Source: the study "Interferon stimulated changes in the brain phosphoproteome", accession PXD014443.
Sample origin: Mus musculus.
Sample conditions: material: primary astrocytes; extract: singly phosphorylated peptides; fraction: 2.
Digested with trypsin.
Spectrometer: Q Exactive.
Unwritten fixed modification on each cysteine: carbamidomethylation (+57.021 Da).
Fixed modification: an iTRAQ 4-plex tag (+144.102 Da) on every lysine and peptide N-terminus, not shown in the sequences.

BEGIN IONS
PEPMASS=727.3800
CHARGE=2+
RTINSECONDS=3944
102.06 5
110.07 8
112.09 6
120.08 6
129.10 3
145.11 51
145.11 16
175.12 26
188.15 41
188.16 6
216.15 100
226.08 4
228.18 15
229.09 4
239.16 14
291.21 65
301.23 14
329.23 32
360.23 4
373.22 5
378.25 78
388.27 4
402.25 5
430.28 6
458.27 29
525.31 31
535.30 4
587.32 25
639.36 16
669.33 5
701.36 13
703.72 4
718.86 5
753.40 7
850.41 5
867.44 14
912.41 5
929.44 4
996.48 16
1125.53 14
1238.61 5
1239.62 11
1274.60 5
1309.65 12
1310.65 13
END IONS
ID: AIEENNNFSK
Estimated confidence: weak, 60%
Alternatives: ALEENNNFSK [very weak, 35%]
Observed mass: 1452.745 Da
Fragment assignments for the first candidate: 291.21 y1 | 378.25 y2 | 525.31 y3 | 639.36 y4 | 753.40 y5 | 867.44 y6 | 996.48 y7 | 1125.53 y8 | 1238.61 y9 | 216.15 b1 | 329.23 b2 | 458.27 b3 | 587.32 b4 | 701.36 b5 | 929.44 b7 | 360.23 y2-H2O | 912.41 b7-NH3 | 188.15 a1 | 301.23 a2 | 430.28 a3 | 718.86 precursor-NH3++ | 229.09 internal-NN | 102.06 immonium E | 120.08 immonium F | 145.11 whole tag